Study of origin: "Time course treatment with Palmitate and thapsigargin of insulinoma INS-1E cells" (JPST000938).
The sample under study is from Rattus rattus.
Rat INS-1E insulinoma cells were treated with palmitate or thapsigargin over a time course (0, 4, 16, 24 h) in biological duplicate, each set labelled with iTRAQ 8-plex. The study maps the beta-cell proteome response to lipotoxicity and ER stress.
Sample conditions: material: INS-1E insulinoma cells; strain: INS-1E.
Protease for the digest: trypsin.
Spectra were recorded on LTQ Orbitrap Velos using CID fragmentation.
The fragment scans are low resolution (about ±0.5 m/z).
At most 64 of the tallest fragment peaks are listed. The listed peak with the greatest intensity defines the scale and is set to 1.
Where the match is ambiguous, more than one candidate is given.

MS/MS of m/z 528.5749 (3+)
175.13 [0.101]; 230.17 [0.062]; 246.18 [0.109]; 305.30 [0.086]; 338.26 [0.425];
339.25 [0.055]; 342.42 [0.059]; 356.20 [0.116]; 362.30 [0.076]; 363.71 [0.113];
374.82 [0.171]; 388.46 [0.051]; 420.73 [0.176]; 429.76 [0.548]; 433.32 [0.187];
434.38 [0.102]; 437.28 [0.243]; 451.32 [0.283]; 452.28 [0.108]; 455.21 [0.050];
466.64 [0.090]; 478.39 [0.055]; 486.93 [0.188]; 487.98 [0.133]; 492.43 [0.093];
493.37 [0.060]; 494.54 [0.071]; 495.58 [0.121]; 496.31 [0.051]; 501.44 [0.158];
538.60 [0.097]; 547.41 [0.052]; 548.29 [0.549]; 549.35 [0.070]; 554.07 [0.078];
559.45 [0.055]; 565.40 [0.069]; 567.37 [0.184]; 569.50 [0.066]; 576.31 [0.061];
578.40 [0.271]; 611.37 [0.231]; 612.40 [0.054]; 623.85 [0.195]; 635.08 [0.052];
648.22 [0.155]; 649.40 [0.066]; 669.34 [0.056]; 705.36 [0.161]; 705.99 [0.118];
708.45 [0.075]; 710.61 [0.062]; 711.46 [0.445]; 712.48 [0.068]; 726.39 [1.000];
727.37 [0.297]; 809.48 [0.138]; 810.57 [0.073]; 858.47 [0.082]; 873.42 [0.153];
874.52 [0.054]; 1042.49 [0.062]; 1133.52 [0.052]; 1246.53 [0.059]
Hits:
1. (+304.21)-GADYM(+15.99)DC(+57.02)LYR - firm
Mass error: -2.1 ppm
Neutral mass: 1582.703 Da
Fragment ions:
175.13 [0.101] <y1>; 230.17 [0.062] <n/a>; 246.18 [0.109] <n/a>; 305.30 [0.086] <n/a>; 338.26 [0.425] <y2>;
339.25 [0.055] <n/a>; 342.42 [0.059] <n/a>; 356.20 [0.116] <b4++>; 362.30 [0.076] <b1>; 363.71 [0.113] <y5++>;
374.82 [0.171] <n/a>; 388.46 [0.051] <n/a>; 420.73 [0.176] <b5-H2O++>; 429.76 [0.548] <b5++>; 433.32 [0.187] <b2>;
434.38 [0.102] <n/a>; 437.28 [0.243] <y6++>; 451.32 [0.283] <y3>; 452.28 [0.108] <y3 isotope>; 455.21 [0.050] <n/a>;
466.64 [0.090] <n/a>; 478.39 [0.055] <b6-H2O++>; 486.93 [0.188] <n/a>; 487.98 [0.133] <n/a>; 492.43 [0.093] <n/a>;
493.37 [0.060] <n/a>; 494.54 [0.071] <n/a>; 495.58 [0.121] <n/a>; 496.31 [0.051] <n/a>; 501.44 [0.158] <n/a>;
538.60 [0.097] <n/a>; 547.41 [0.052] <n/a>; 548.29 [0.549] <b3>; 549.35 [0.070] <b3 isotope>; 554.07 [0.078] <n/a>;
559.45 [0.055] <n/a>; 565.40 [0.069] <n/a>; 567.37 [0.184] <b7++ or y8-H2O++>; 569.50 [0.066] <n/a>; 576.31 [0.061] <y8++>;
578.40 [0.271] <n/a>; 611.37 [0.231] <y4>; 612.40 [0.054] <y4 isotope>; 623.85 [0.195] <b8++>; 635.08 [0.052] <n/a>;
648.22 [0.155] <n/a>; 649.40 [0.066] <n/a>; 669.34 [0.056] <n/a>; 705.36 [0.161] <b9++>; 705.99 [0.118] <n/a>;
708.45 [0.075] <y5-H2O>; 710.61 [0.062] <n/a>; 711.46 [0.445] <b4>; 712.48 [0.068] <b4 isotope>; 726.39 [1.000] <y5>;
727.37 [0.297] <y5 isotope>; 809.48 [0.138] <n/a>; 810.57 [0.073] <n/a>; 858.47 [0.082] <b5>; 873.42 [0.153] <y6>;
874.52 [0.054] <y6 isotope>; 1042.49 [0.062] <n/a>; 1133.52 [0.052] <b7>; 1246.53 [0.059] <b8>